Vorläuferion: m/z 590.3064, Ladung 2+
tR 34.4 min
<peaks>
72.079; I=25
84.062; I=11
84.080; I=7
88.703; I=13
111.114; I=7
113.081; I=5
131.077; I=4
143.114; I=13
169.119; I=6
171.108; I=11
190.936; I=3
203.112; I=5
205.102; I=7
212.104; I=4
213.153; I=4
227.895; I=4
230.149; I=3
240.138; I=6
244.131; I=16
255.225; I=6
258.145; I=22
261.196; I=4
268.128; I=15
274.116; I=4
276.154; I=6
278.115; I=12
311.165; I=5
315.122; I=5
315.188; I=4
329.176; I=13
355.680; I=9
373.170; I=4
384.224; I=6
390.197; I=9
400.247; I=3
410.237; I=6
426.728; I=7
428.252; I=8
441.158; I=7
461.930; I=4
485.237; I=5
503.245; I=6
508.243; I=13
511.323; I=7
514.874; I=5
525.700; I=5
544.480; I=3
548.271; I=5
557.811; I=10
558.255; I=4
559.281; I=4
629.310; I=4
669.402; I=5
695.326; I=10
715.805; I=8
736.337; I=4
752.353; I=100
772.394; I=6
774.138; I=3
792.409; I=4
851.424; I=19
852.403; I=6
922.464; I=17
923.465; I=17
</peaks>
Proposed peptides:
#1 GTVAVGFSANEK: 99%
Formula: C51H82N14O18; Bond coverage: 7 of 11; Precursor neutral mass: 1178.598 Da; Residues whose order the peaks leave open: G1-V3, S8-A9, E11-K12
Peak identities:
<peaks>
72.079; I=25 immonium V
84.062; I=11 ?
84.080; I=7 immonium K-NH3
88.703; I=13 ?
111.114; I=7 ?
113.081; I=5 ?
131.077; I=4 ?
143.114; I=13 ?
169.119; I=6 ?
171.108; I=11 ?
190.936; I=3 ?
203.112; I=5 ?
205.102; I=7 ?
212.104; I=4 ?
213.153; I=4 ?
227.895; I=4 ?
230.149; I=3 a3
240.138; I=6 b3-H2O
244.131; I=16 ?
255.225; I=6 ?
258.145; I=22 b3
261.196; I=4 ?
268.128; I=15 ?
274.116; I=4 ?
276.154; I=6 y2
278.115; I=12 ?
311.165; I=5 ?
315.122; I=5 ?
315.188; I=4 ?
329.176; I=13 b4
355.680; I=9 ?
373.170; I=4 y3-NH3
384.224; I=6 ?
390.197; I=9 y3
400.247; I=3 ?
410.237; I=6 b5-H2O
426.728; I=7 ?
428.252; I=8 b5
441.158; I=7 ?
461.930; I=4 ?
485.237; I=5 ?
503.245; I=6 ?
508.243; I=13 ?
511.323; I=7 ?
514.874; I=5 ?
525.700; I=5 ?
544.480; I=3 ?
548.271; I=5 y5
557.811; I=10 ?
558.255; I=4 ?
559.281; I=4 ?
629.310; I=4 ?
669.402; I=5 ?
695.326; I=10 y6
715.805; I=8 ?
736.337; I=4 ?
752.353; I=100 y7
772.394; I=6 b9-H2O
774.138; I=3 ?
792.409; I=4 ?
851.424; I=19 y8
852.403; I=6 ?
922.464; I=17 y9
923.465; I=17 y9 M+1
</peaks>

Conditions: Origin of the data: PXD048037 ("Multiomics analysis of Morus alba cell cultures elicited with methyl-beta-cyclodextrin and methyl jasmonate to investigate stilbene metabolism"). The sample was taken from Morus alba. Sample details: material: suspension culture cells; extract: total protein, phenol extraction, tryptic digest; time: 24 h. Digestion of the proteins employed trypsin. Fragmentation was carried out by CID, with 6550 iFunnel Q-TOF LC/MS as the instrument.